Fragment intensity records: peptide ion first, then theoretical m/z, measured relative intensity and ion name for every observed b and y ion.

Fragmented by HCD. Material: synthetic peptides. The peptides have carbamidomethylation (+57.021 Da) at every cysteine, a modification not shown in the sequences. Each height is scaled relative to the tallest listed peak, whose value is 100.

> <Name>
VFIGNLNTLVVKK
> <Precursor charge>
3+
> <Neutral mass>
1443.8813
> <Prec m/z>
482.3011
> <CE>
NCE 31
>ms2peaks
147.113;50 y1
247.144;100 b2
275.208;44 y2
293.718;1 y5 2+
374.276;34 y3
417.250;17 b4
457.805;10 y8 2+
473.345;45 y4
514.827;31 y9 2+
531.293;12 b5
543.338;54 y10 2+
586.429;35 y5
599.880;94 y11 2+
644.377;4 b6
673.414;11 y12 2+
687.476;35 y6
758.420;2 b7
801.519;55 y7
914.603;7 y8
1028.646;14 y9
1085.668;53 y10
END

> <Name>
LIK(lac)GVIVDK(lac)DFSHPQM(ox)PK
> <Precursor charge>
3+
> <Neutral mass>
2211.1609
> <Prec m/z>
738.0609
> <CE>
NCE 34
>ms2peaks
147.113;53 y1
227.175;30 b2
244.166;48 y2
377.189;11 y6 2+
391.201;15 y3
427.292;35 b3
519.260;11 y4
616.312;100 y5
651.811;23 y10 2+
709.324;17 y11 2+
753.371;18 y6
758.859;42 y12 2+
815.401;44 y13 2+
840.403;17 y7
864.935;9 y14 2+
893.446;44 y15 2+
987.472;23 y8
993.504;34 y16 2+
1102.499;32 y9
1302.615;13 y10
1417.642;40 y11
1516.710;30 y12
END

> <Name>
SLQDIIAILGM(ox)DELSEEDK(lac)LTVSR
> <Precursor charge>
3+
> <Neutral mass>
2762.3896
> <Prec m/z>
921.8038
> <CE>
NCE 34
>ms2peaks
175.119;40 y1
201.123;100 b2
262.151;31 y2
329.182;17 b3
361.219;20 y3
444.209;31 b4
462.267;42 y4
557.293;16 b5
575.351;29 y5
670.377;13 b6
741.414;17 b7
775.467;25 y6
854.498;13 b8
890.494;28 y7
1011.999;8 y17 2+
1019.537;34 y8
1148.579;25 y9
1235.611;68 y10
1348.695;19 y11
1477.738;6 y12
1592.765;10 y13
END

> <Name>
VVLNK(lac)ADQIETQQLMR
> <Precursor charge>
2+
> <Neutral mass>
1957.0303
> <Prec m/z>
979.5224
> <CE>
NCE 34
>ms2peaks
175.119;21 y1
199.144;38 b2
306.159;14 y2
312.228;9 b3
419.243;12 y3
426.271;8 b4
547.302;12 y4
626.387;12 b5
675.361;11 y5
697.424;2 b6
776.408;36 y6
905.451;67 y7
940.510;2 b8
1018.535;37 y8
1053.594;2 b9
1146.594;40 y9
1261.620;75 y10
1332.658;100 y11
1532.774;22 y12
1646.817;18 y13
1759.901;8 y14
END

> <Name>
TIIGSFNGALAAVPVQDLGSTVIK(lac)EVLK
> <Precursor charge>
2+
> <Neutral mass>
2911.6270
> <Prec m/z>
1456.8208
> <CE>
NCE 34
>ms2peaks
147.113;16 y1
215.139;22 b2
359.265;9 y3
488.308;11 y4
688.424;39 y5
790.409;8 b8
801.508;39 y6
861.446;28 b9
900.576;12 y7
974.531;9 b10
1145.678;23 y10
1258.762;19 y11
1373.789;14 y12
1697.968;100 y15
1868.074;11 y17
1939.111;14 y18
END

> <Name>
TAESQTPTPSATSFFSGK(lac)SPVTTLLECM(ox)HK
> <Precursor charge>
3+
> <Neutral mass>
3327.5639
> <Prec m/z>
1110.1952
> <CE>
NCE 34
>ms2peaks
147.113;33 y1
173.092;100 b2
302.135;44 b3
618.273;83 b6
816.373;42 b8
1248.611;50 b24 2+
1344.665;53 y11
1356.156;87 y24 2+
END

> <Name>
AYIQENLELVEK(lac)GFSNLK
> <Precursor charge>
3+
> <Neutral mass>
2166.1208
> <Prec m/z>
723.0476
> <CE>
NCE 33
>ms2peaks
147.113;15 y1
235.108;29 b2
260.197;10 y2
348.192;9 b3
374.240;18 y3
433.243;11 y7 2+
461.272;28 y4
476.250;5 b4
497.764;3 y8 2+
547.298;1 y9 2+
605.293;8 b5
608.340;19 y5
665.362;100 y6
719.336;9 b6
832.420;17 b7
865.478;47 y7
961.463;22 b8
994.520;62 y8
1074.547;10 b9
1093.589;26 y9
1173.615;3 b10
1206.673;12 y10
1302.658;1 b11
1335.715;5 y11
END

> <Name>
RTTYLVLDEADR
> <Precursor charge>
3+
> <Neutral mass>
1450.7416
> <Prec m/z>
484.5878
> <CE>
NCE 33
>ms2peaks
175.119;33 y1
181.095;1 y3 2+
290.146;5 y2
318.179;1 b5 2+
359.204;8 b3
359.672;1 y6 2+
361.183;24 y3
490.226;46 y4
522.267;54 b4
605.253;84 y5
635.351;100 b5
718.337;63 y6
734.420;58 b6
817.405;14 y7
847.504;3 b7
930.489;1 y8
962.531;2 b8
END

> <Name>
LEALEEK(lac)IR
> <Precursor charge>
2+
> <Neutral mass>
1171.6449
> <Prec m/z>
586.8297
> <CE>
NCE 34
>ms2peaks
175.119;26 y1
243.134;59 b2
288.203;6 y2
314.171;30 b3
430.248;3 y6 2+
488.319;13 y3
617.362;35 y4
746.404;67 y5
859.488;40 y6
930.525;100 y7
1059.568;21 y8
END

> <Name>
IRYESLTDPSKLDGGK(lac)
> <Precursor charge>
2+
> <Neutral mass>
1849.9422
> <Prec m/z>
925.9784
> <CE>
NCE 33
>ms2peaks
270.192;2 b2
433.256;1 b3
545.275;1 y10 2+
562.298;5 b4
649.330;2 b5
702.380;2 b12 2+
759.894;6 b13 2+
762.414;3 b6
863.462;6 b7
978.489;100 b8
1075.542;2 b9
1162.574;7 b10
1289.658;1 y12
1290.669;5 b11
1403.753;3 b12
1518.780;8 b13
END

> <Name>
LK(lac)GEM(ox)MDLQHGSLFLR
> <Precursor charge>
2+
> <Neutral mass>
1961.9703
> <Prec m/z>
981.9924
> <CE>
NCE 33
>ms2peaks
175.119;100 y1
288.203;72 y2
314.207;41 b2
371.229;21 b3
435.271;19 y3
500.271;10 b4
635.388;13 y5
692.409;63 y6
829.468;49 y7
957.526;35 y8
1070.611;50 y9
1185.637;10 y10
1316.678;12 y11
END

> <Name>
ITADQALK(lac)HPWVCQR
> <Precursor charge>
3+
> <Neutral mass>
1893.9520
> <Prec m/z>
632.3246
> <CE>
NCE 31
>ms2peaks
175.119;91 y1
215.139;100 b2
286.176;6 b3
591.795;12 y8 2+
600.299;16 b6
683.856;2 y10 2+
713.383;3 b7
845.409;8 y6
860.927;6 b14 2+
891.441;1 y14 2+
1050.558;6 b9
END

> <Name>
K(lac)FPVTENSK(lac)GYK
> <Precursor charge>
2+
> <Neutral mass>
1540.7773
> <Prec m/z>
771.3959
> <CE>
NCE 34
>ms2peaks
147.113;10 y1
310.176;4 y2
348.192;13 b2
367.198;7 y3
445.245;7 b3
567.314;11 y4
597.804;15 y10 2+
654.346;10 y5
768.389;16 y6
897.431;13 y7
998.479;68 y8
1097.547;16 y9
1194.600;100 y10
1341.668;2 y11
END